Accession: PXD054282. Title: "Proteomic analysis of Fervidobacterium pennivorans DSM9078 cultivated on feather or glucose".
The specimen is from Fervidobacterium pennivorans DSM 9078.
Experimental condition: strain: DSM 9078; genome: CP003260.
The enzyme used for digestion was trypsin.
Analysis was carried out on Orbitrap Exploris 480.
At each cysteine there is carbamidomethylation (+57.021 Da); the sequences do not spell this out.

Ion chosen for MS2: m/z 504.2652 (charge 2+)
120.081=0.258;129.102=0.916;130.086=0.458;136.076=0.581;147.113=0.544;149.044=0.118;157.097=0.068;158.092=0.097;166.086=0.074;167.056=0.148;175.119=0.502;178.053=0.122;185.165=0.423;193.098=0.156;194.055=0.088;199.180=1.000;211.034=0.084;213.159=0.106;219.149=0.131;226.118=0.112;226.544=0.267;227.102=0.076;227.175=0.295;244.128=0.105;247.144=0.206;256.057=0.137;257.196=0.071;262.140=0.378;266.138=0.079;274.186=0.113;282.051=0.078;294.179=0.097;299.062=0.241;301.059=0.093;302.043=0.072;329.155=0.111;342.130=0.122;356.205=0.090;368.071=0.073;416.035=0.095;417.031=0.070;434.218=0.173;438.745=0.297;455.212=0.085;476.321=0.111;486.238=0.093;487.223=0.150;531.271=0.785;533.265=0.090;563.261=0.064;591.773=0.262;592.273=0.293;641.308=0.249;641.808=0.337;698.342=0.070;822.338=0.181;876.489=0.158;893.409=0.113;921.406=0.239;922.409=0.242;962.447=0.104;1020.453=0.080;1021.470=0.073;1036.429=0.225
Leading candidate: MPEDIKKF, 0.85
Modifications: none; Formula: C46H74N10O13S; Monoisotopic mass: 1006.5158 Da; Precursor error: +0.1 ppm; Protein: Nucleotide-binding protein (Ferpe_2002, H9UEV7); Position in protein: 189-196; Order not shown by the fragments: P2-K6
Assignments: 438.745 = y7^2+ | 120.081 = imm F | 876.489 = y7 | 294.179 = y2 | 166.086 = y1